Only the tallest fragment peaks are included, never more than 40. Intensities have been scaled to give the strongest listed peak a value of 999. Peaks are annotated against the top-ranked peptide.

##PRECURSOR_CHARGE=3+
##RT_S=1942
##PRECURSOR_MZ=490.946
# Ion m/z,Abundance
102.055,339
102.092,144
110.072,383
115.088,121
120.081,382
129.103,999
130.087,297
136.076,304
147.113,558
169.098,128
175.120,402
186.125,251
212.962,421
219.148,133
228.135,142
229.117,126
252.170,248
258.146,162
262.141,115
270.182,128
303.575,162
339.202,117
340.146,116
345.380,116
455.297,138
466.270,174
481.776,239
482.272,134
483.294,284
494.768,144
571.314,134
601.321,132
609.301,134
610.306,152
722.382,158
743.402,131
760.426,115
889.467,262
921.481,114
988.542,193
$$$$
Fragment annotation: {"129.103": "a1+", "147.113": "y1+", "102.055": "E immonium", "130.087": "y1-NH3+", "483.294": "b4+", "889.467": "y7+", "252.170": "b2-H2O+", "988.542": "y8+", "466.270": "b4-NH3+", "258.146": "int EK", "494.768": "y8++", "228.135": "int LN", "455.297": "a4+", "601.321": "y10++", "743.402": "y6-NH3+", "270.182": "b2+", "229.117": "int VE", "262.141": "y2+", "760.426": "y6+"}
Candidate sequences:
  [Formyl]-KLNVVEQEKIDK 40%
  K[Formyl]LNVVEQEKIDK 40%

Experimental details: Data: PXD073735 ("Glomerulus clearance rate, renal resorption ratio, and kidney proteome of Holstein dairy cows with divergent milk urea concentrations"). Species: Bos taurus. Protease used: trypsin. Instrument of acquisition: Q Exactive HF.